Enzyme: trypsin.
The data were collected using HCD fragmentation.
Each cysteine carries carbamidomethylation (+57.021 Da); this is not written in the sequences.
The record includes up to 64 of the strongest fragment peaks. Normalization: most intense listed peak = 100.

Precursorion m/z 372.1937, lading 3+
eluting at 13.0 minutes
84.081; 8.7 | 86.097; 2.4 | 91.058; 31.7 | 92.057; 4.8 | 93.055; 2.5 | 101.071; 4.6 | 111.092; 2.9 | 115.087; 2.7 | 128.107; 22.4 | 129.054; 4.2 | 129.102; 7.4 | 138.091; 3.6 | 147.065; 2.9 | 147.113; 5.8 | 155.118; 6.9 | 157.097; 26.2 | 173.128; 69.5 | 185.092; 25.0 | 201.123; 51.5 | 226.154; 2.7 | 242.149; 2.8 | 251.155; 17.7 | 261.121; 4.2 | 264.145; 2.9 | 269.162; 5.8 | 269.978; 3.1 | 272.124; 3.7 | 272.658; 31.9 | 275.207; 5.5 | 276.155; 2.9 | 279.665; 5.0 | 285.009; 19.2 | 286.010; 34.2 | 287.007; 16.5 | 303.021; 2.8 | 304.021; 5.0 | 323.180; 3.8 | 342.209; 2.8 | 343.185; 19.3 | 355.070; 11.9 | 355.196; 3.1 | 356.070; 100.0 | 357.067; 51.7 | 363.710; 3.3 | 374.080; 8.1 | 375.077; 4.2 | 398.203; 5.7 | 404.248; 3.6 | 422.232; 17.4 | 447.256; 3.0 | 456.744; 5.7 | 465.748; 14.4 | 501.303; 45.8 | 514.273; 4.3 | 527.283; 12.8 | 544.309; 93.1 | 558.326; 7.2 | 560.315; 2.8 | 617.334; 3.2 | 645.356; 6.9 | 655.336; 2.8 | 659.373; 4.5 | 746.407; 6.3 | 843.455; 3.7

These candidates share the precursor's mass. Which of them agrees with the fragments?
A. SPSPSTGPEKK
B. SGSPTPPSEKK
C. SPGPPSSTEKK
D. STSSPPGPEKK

Answer: A

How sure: 0.99
Fragment matches:
* 501.303 = y4
* 157.097 = a2
* 185.092 = b2
* 343.185 = y10^3
* 251.155 = y4^2
* 422.232 = y8^2
* 465.748 = y9^2
* 84.081 = imm(K-NH3)
* 129.102 = y1-H2O
* 558.326 = y5
* 746.407 = y7
* 147.113 = y1
* 456.744 = y9-H2O^2
* 275.207 = y2
* 279.665 = y5^2
* 659.373 = y6
* 514.273 = y10^2
* 843.455 = y8
* 272.124 = b3
* 404.248 = y3
* 355.196 = int. PEK
* 242.149 = y4-H2O^2